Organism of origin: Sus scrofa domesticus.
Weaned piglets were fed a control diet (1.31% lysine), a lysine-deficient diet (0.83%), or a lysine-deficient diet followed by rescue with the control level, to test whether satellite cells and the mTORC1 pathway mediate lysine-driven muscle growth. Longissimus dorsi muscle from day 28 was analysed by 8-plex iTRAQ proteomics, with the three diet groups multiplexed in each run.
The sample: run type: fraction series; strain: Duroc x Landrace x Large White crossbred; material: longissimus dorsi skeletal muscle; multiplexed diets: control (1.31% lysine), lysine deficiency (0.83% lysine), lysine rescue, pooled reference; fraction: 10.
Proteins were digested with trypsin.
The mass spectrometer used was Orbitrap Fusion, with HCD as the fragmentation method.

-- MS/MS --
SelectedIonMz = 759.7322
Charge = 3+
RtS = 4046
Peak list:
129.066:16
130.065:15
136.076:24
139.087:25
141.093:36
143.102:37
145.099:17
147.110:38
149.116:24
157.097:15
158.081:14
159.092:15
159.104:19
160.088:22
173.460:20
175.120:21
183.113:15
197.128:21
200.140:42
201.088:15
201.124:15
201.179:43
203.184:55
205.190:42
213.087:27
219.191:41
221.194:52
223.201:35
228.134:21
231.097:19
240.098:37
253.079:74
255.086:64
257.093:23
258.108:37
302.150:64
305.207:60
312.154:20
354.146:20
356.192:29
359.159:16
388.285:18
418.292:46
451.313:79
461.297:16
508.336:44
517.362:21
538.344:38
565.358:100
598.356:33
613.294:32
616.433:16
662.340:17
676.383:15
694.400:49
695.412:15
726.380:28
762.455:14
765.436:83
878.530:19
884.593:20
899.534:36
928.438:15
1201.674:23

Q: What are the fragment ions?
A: [(200.140, "a2"), (228.134, "b2"), (240.098, "internal AEG-18"), (258.108, "internal AEG"), (356.192, "b3"), (359.159, "internal TEQ"), (451.313, "y1"), (508.336, "y2"), (565.358, "y3"), (613.294, "b5"), (676.383, "y4-18"), (694.400, "y4"), (726.380, "b6"), (765.436, "y5"), (878.530, "y6"), (928.438, "b8")]

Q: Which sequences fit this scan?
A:
#1 NLQQEISDLTEQIAEGGK[iTRAQ8plex]	99%

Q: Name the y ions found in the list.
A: y1, y2, y3, y4, y5 and y6.